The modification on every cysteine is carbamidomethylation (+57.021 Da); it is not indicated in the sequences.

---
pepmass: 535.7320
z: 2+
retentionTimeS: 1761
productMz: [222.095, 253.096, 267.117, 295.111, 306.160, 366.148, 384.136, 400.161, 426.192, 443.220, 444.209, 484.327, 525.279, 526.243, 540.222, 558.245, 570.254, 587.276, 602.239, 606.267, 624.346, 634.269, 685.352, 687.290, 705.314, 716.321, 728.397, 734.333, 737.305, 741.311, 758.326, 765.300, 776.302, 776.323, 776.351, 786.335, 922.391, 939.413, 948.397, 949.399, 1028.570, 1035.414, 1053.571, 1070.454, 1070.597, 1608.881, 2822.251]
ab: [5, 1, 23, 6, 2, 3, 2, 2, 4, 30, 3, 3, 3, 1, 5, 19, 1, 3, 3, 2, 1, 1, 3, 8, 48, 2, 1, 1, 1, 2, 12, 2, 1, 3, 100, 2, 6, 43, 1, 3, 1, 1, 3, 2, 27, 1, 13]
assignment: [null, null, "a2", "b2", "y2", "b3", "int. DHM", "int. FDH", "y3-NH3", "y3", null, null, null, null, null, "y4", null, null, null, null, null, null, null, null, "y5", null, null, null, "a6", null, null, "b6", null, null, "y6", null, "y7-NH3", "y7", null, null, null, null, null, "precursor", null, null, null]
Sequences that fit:
#1 MYAFDHMR - high
PTMs: none | Formula: C47H67N13O12S2 | Calculated monoisotopic mass: 1069.4474 Da | Precursor mass error: +2.0 ppm | Explained intensity: 71% | Bond coverage: 6 of 7 | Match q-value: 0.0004 | Residues the ladder does not order: M7-R8

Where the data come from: The sample is from Adineta vaga. Sample conditions: material: whole animal soluble protein extract. Cleavage enzyme: trypsin. Instrument: timsTOF Pro.